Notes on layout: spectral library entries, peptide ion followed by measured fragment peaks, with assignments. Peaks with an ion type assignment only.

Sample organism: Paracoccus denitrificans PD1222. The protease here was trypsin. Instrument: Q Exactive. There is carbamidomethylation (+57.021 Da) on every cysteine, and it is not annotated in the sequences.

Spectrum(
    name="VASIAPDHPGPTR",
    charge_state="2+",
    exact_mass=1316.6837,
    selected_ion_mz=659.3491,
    peakList=[(876.431,100.0,"y8"),(664.355,76.2,"y6"),(258.144,50.0,"b3"),(171.113,39.2,"b2"),(527.298,37.9,"y5"),(947.467,36.5,"y9"),(240.134,32.5,"b3-H2O"),(175.119,26.3,"y1"),(474.236,25.9,"y9^2"),(143.118,25.1,"a2"),(173.128,24.7,"internal-SI-CO"),(438.720,24.1,"y8^2"),(110.072,22.7,"immonium H"),(353.219,22.4,"b4-H2O"),(574.296,21.2,"y11^2"),(343.198,21.2,"internal-ASIA"),(272.160,20.9,"internal-ASI"),(1147.578,11.2,"y11"),(201.124,10.2,"internal-SI"),(429.712,7.7,"y8-H2O^2"),(343.235,7.4,"a4"),(371.228,6.9,"b4")]
)
Assignment confidence: high, 99%

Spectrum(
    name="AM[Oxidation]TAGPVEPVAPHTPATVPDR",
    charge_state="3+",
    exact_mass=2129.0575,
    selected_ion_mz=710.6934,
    peakList=[(1090.567,100.0,"y10"),(755.406,94.7,"y7"),(175.120,94.2,"y1"),(679.365,81.5,"y13^2"),(219.080,70.5,"b2"),(870.449,70.4,"y17^2"),(1357.720,67.8,"y13"),(369.188,52.3,"y3-H2O"),(254.150,42.7,"internal-GPV"),(302.118,39.5,"b3-H2O"),(320.127,38.4,"b3"),(326.172,35.9,"internal-PVE"),(383.190,29.3,"internal-GPVE"),(155.082,28.2,"b2-CH4SO"),(734.881,27.5,"y14-H2O^2"),(841.948,18.7,"y16^2"),(387.198,16.4,"y3"),(373.155,16.0,"b4-H2O"),(468.261,14.9,"y4-H2O"),(856.457,14.6,"y8"),(743.884,14.5,"y14^2"),(537.274,13.8,"y10-NH3^2"),(256.129,13.6,"b3-CH4SO"),(1486.762,13.3,"y14"),(1161.600,10.7,"y11"),(430.177,10.6,"b5-H2O"),(268.165,9.9,"internal-PVA")]
)
Assignment confidence: high, 99%

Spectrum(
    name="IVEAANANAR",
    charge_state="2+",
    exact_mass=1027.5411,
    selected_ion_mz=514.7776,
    peakList=[(86.097,100.0,"immonium L/I"),(185.165,99.9,"a2"),(816.396,73.7,"y8"),(213.160,40.4,"b2"),(72.082,38.3,"immonium V"),(687.354,31.4,"y7"),(616.317,17.4,"y6"),(175.119,17.3,"y1"),(545.279,14.7,"y5"),(915.464,7.8,"y9"),(431.236,7.3,"y4"),(229.118,7.0,"internal-VE"),(798.381,6.7,"y8-H2O"),(201.124,6.6,"internal-VE-CO"),(84.045,6.0,"immonium E-H2O"),(360.200,3.5,"y3"),(342.203,3.5,"b3"),(173.092,3.1,"internal-EA-CO"),(201.087,2.9,"internal-EA"),(246.156,2.7,"y2"),(300.154,2.6,"internal-VEA"),(102.056,2.5,"immonium E"),(371.169,2.2,"internal-ANAN"),(183.077,2.1,"internal-EA-H2O")]
)
Assignment confidence: high, 99%

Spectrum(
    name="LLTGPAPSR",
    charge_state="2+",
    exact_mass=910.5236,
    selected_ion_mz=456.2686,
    peakList=[(86.097,100.0,"immonium L/I"),(199.181,41.0,"a2"),(685.363,33.9,"y7"),(70.066,29.2,"immonium P"),(227.176,16.5,"b2"),(584.316,15.7,"y6"),(264.151,14.8,"y5^2"),(527.294,13.3,"y5"),(175.119,9.2,"y1"),(359.204,8.4,"y3"),(390.721,4.9,"y8-H2O^2"),(334.180,3.6,"y7-H2O^2"),(342.178,3.0,"y3-NH3"),(215.139,3.0,"internal-LT"),(430.240,2.8,"y4"),(292.661,2.8,"y6^2"),(169.098,2.7,"internal-PA"),(159.077,2.5,"internal-TG"),(447.265,2.4,"precursor-H2O^2"),(74.061,2.4,"immonium T"),(112.088,1.9,"immonium R-NH3"),(328.224,1.8,"b3"),(367.235,1.8,"b4-H2O"),(207.113,1.7,"y4-NH3^2"),(141.102,1.7,"internal-PA-CO"),(155.081,1.6,"internal-GP"),(187.145,1.4,"internal-LT-CO"),(158.093,1.3,"y1-NH3"),(256.129,1.1,"internal-TGP")]
)
Assignment confidence: high, 99%